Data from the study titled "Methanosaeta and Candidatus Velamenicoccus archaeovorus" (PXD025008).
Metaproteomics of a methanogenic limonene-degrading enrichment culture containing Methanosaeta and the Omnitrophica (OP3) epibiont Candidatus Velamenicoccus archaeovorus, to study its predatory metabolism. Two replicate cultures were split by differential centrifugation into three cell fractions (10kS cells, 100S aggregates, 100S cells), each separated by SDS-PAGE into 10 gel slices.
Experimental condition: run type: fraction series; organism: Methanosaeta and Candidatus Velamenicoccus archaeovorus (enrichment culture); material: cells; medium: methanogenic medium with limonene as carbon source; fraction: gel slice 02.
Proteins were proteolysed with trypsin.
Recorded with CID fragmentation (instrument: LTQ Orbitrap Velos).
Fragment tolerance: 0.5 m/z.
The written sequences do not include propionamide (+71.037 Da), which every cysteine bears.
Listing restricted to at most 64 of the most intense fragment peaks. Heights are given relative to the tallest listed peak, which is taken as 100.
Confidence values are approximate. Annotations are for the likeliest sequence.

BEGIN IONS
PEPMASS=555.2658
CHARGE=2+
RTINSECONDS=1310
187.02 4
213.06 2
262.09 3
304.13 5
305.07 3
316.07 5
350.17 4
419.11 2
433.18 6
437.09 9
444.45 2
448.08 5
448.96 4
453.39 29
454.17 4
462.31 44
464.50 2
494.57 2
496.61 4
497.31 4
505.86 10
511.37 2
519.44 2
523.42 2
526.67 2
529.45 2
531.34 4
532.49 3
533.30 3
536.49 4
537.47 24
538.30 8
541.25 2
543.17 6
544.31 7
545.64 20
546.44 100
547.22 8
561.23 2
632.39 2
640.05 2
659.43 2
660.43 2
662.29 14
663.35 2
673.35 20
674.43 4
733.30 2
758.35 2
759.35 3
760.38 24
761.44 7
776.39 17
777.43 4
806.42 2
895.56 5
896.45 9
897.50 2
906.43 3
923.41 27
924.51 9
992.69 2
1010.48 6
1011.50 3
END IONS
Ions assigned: 304.13 -> y2 +ER, 433.18 -> y3 +E, 662.29 -> y5 +TQ, 776.39 -> y6 +N, 923.41 -> y7 +F, 462.31 -> y7^2, 1010.48 -> y8 +S, 505.86 -> y8^2, 187.02 -> b2 +VS, 448.08 -> b4 +FN, 806.42 -> b7 +TQE, 543.17 -> y4-H2O, 544.31 -> y4-NH3, 758.35 -> y6-H2O, 759.35 -> y6-NH3, 906.43 -> y7-NH3, 453.39 -> y7-H2O^2, 316.07 -> b3-H2O, 531.34 -> b5-H2O, 546.44 -> parent-H2O^2, 663.35 -> y5 M+1, 777.43 -> y6 M+1, 924.51 -> y7 M+1, 1011.50 -> y8 M+1
Leading candidate: VSFNTQEER [0.99]
Mods: none; Theoretical neutral mass: 1108.5149 Da; Mass error: +1.9 ppm; Backbone bonds with an ion: 6 of 8; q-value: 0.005